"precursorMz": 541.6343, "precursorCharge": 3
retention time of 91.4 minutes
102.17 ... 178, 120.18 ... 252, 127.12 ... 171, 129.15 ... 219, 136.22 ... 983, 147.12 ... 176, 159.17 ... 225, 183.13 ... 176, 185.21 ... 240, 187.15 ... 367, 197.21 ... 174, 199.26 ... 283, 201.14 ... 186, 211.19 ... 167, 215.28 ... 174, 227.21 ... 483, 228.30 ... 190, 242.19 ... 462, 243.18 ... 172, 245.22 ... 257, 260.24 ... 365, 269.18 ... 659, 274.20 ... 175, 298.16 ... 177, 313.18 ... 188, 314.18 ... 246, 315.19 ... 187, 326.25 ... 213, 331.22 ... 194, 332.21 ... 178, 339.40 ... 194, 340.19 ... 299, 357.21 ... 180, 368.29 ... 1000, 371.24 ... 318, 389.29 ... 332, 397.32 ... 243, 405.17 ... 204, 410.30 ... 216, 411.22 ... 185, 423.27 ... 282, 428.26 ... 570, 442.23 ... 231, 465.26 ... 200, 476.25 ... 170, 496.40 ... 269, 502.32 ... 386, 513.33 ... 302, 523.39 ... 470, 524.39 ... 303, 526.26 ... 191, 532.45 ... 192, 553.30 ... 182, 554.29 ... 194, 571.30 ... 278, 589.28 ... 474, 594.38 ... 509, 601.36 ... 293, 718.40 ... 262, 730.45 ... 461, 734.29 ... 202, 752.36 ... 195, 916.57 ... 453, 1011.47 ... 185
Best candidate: [Delta:H(2)C(2)]-IEVPEIGEEVIEIK
Confidence in the match: possible, 45%
Other contenders: [Delta:H(2)C(2)]-IEVPEIGEEVLEIK [possible, 45%]
Neutral mass: 1621.881 Da
Ion assignments under the best match: 368.29: b3, 269.18: b2, 594.38: b5, 242.19: y2-H2O, 730.45: y6, 916.57: y8, 502.32: y4, 260.24: y2, 389.29: y3, 340.19: a3, 601.36: y5, 129.15: y1-H2O, 465.26: b4, 147.12: y1

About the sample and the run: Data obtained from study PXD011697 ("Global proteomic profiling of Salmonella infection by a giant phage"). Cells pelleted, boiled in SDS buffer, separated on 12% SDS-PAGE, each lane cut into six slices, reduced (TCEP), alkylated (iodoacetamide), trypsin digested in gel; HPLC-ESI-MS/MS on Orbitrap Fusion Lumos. Conditions of this sample: organism: Salmonella enterica serovar Typhimurium; material: cells; medium: M9CA medium with glucose. Proteins were proteolysed with trypsin. Analysis was carried out on Orbitrap Fusion Lumos. The fragment scans are low resolution (about ±0.5 m/z).